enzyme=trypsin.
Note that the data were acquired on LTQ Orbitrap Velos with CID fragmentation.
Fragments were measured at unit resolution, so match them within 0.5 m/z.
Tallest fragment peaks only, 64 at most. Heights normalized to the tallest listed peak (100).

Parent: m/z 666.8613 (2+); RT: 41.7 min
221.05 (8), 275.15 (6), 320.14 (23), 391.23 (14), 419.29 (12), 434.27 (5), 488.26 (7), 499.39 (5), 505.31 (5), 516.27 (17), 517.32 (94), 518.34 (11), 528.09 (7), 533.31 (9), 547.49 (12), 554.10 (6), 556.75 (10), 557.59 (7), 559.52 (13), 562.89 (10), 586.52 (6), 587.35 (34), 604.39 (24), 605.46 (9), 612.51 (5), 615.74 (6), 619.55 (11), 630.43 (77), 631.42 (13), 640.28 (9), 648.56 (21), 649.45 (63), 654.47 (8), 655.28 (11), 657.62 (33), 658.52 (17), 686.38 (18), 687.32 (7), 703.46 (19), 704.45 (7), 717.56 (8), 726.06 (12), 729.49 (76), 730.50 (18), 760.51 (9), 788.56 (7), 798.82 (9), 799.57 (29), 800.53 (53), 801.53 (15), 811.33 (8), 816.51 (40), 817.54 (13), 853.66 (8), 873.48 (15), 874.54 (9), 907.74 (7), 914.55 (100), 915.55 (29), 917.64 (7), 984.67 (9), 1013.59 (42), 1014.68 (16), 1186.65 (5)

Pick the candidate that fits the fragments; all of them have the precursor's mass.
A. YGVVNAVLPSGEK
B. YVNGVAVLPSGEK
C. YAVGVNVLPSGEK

A - YGVVNAVLPSGEK.

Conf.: 99%
Annotated peaks:
- y9, 914.55
- y5, 517.32
- y6, 630.43
- y7, 729.49
- y8, 800.53
- y10, 1013.59
- b8, 816.51
- b6-NH3, 587.35
- precursor-H2O(2+), 657.62
- b8-NH3, 799.57
- y9+i, 915.55
- b6, 604.39
- b3, 320.14
- b7, 703.46
- b7-NH3, 686.38
- y7+i, 730.50
- b5-NH3, 516.27
- y10+i, 1014.68
- y8+i, 801.53
- a4, 391.23
- y6+i, 631.42
- b8+i, 817.54
- b4, 419.29
- y5+i, 518.34
- b5, 533.31
- b6+i, 605.46
- b2, 221.05
- b7+i, 704.45
- a8, 788.56
- b7-NH3+i, 687.32
- b12, 1186.65
- y6-H2O, 612.51
- a5, 505.31
- y5-H2O, 499.39